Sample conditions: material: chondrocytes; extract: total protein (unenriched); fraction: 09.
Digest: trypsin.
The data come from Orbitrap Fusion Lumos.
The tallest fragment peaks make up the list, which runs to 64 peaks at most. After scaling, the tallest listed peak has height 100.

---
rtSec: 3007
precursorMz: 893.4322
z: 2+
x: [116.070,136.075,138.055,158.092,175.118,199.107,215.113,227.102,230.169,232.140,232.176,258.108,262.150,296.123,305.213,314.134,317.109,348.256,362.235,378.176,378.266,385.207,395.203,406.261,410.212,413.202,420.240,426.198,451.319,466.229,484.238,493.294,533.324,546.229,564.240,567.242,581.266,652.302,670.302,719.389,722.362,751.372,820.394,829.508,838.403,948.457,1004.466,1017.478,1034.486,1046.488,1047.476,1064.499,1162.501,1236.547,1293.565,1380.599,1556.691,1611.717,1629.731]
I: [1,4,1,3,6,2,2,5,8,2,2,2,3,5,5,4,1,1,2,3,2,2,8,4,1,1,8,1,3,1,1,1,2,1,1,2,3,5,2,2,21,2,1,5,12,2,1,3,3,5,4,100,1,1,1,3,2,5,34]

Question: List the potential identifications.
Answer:
  [TMTpro]-TSGGDPESVAGEYGR (confidence 0.99)

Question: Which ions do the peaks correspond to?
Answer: 136.075 Imm-Y | 158.092 y1-NH3 | 175.118 y1 | 199.107 internal PE-CO | 215.113 y2-NH3 | 227.102 internal PE | 232.140 y2 | 258.108 internal AGE | 296.123 internal PES-H2O | 305.213 intact tag | 314.134 internal PES | 317.109 internal SGGD | 378.176 y3-NH3 | 378.266 a1 | 395.203 y3 | 406.261 b1 | 413.202 internal PESV | 484.238 internal PESVA | 493.294 b2 | 564.240 y5-NH3 | 581.266 y5 | 652.302 y6 | 722.362 b5 | 751.372 y7 | 820.394 y8-H2O | 838.403 y8 | 948.457 b7 | 1017.478 b8-H2O | 1046.488 y10-H2O | 1047.476 y10-NH3 | 1064.499 y10 | 1162.501 y11-NH3 | 1236.547 y12 | 1293.565 y13 | 1380.599 y14

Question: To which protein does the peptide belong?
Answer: Eukaryotic translation initiation factor 3 subunit L (Eif3l, Q8QZY1), residues 248 to 262.

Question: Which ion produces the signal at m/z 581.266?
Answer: m/z 581.266 corresponds to y5, i.e. the last 5 residues (GEYGR), charge 1+.

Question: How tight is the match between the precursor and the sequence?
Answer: That is an error of -0.2 ppm, since the calculated m/z is 893.4324.